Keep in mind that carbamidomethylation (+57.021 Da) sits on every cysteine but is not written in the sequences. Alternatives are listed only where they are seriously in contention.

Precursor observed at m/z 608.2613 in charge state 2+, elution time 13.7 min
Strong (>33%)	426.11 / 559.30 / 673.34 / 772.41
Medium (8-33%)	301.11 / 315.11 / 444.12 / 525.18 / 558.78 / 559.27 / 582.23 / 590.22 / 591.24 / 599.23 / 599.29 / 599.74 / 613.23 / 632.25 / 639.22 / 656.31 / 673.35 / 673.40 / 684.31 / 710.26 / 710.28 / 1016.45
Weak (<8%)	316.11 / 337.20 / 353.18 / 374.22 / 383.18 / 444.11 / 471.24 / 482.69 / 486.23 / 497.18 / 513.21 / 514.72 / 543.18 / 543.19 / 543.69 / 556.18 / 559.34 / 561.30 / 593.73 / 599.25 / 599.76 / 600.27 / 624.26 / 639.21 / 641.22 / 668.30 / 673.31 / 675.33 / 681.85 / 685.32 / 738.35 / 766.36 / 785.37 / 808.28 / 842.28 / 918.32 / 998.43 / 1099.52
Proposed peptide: EAY[Phospho]VNANQAR
Posterior probability: 90%
Mods: phosphorylation on Y3; Molecular formula: C47H75N16O20P; Theoretical neutral mass: 1214.5081 Da; Error: -0.1 ppm; Matched intensity: 52%; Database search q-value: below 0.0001; Species: Homo sapiens; Neutral mass: 1214.508 Da
Labelled peaks: 374.22 is y3+ | 559.30 is y5+ | 673.34 is y6+ | 772.41 is y7+ | 444.12 is b3+ | 543.18 is b4+ | 471.24 is y4-NH3+ | 656.31 is y6-NH3+ | 998.43 is y8-NH3+ | 426.11 is b3-H2O+ | 525.18 is b4-H2O+ | 639.22 is b5-H2O+ | 710.26 is b6-H2O+ | 559.27 is precursor-H3PO4++ | 599.25 is precursor-H2O++ | 599.74 is precursor-NH3++

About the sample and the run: The sample originates from Homo sapiens. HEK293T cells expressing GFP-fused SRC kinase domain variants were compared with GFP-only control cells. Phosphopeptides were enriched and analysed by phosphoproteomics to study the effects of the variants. Conditions of this sample: strain: HEK293T; material: cell lysate; extract: TiO2 phosphopeptide enrichment. Protease used: trypsin.